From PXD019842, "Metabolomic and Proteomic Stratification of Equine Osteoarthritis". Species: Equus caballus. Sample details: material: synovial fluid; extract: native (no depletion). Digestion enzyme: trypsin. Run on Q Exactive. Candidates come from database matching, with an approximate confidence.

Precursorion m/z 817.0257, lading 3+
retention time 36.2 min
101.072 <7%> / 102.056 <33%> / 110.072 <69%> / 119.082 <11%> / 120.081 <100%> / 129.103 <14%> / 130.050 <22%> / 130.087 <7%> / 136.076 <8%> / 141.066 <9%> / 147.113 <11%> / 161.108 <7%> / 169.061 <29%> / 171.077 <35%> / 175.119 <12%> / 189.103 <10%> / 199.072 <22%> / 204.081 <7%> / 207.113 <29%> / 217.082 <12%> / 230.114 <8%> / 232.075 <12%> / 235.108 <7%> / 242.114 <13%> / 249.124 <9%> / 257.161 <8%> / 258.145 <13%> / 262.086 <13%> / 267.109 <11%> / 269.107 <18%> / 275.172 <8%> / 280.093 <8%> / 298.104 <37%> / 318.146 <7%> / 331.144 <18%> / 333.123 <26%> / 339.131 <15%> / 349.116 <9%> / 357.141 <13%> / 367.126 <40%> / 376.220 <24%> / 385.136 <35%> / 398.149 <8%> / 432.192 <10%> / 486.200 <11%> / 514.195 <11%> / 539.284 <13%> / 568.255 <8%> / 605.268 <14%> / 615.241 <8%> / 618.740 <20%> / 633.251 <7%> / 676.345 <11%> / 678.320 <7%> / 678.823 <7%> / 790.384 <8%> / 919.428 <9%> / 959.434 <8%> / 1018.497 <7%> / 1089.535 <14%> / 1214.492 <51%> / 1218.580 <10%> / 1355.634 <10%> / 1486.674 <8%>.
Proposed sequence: (-17.03)-QGESFTC(+57.02)AVMHEAVENHYTQK
Reliability: almost certain
PTMs: cyclisation to pyroglutamate on the N-terminus and carbamidomethylation on C7
Calculated monoisotopic mass: 2448.0474 Da
Error: +3.2 ppm
Bonds covered: 17 of 20
Protein match: Immunoglobulin heavy constant mu (IGHM, H9GZQ9)
Precursor neutral mass: 2448.055 Da
Explained peaks: 147.113 y1; 275.172 y2; 376.220 y3; 539.284 y4; 676.345 y5; 790.384 y6; 919.428 y7; 1018.497 y8; 1089.535 y9; 1218.580 y10; 1355.634 y11; 678.320 y11 2+; 1486.674 y12; 959.434 y16 2+; 169.061 b2; 298.104 b3; 385.136 b4; 633.251 b6; 129.103 y1-H2O; 130.087 y1-NH3; 257.161 y2-H2O; 258.145 y2-NH3; 280.093 b3-H2O; 367.126 b4-H2O; 514.195 b5-H2O; 615.241 b6-H2O; 141.066 a2; 357.141 a4; 199.072 int(ES-H2O); 204.081 int(C(+57.02)A-CO); 207.113 int(SF-CO); 217.082 int(ES); 230.114 int(TQ); 232.075 int(C(+57.02)A); 235.108 int(SF); 249.124 int(FT); 262.086 int(TC(+57.02)); 267.109 int(HE); 269.107 int(MH); 331.144 int(C(+57.02)AV); 333.123 int(TC(+57.02)A); 398.149 int(MHE); 432.192 int(TC(+57.02)AV); 101.072 imm. Q; 102.056 imm. E; 110.072 imm. H; 120.081 imm. F; 136.076 imm. Y; 678.823 y11 2+ isotope